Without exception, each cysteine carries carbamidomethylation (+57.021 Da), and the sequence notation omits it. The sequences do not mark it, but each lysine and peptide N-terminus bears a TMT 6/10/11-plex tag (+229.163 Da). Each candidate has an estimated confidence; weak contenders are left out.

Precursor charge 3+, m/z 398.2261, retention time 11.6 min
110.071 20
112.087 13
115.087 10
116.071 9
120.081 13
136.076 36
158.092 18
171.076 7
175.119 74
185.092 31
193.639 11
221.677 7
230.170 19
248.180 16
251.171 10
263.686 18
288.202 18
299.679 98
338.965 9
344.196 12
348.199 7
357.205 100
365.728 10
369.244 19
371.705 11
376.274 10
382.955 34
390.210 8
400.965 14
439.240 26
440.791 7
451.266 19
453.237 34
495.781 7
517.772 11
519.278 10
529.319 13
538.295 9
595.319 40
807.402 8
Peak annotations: y1 = 175.119 | y2 = 288.202 | y3 = 451.266 | y4 = 538.295 | y5 = 595.319 | y7 = 807.402 | b1++ = 193.639 | b3++ = 299.679 | b5++ = 371.705 | b6++ = 453.237 | y1-NH3 = 158.092 | imm R-NH3 = 112.087 | imm Y = 136.076 | tag ion = 230.170
Assignment: RPDGSYIR
Confidence: firm, 99%
PTMs: only the fixed ones | Theoretical neutral mass: 1191.6563 Da | Backbone bonds with an ion: 6 of 7 | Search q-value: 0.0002 | Protein match: Large ribosomal subunit protein uL14 (rplN, A0A6P1ZDW1) | Location: 71-78 | Protein's organism: Oceanidesulfovibrio marinus

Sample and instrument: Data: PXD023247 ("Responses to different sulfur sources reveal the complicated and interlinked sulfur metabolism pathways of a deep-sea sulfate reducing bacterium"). The origin of the sample is Oceanidesulfovibrio marinus. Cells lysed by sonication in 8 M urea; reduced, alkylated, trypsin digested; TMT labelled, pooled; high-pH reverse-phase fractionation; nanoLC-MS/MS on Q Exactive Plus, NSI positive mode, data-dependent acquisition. Sample details: run type: fraction series; strain: CS1; material: cells. For digestion, trypsin was used. The peptide ions were fragmented by HCD; the mass spectrometer was Q Exactive Plus.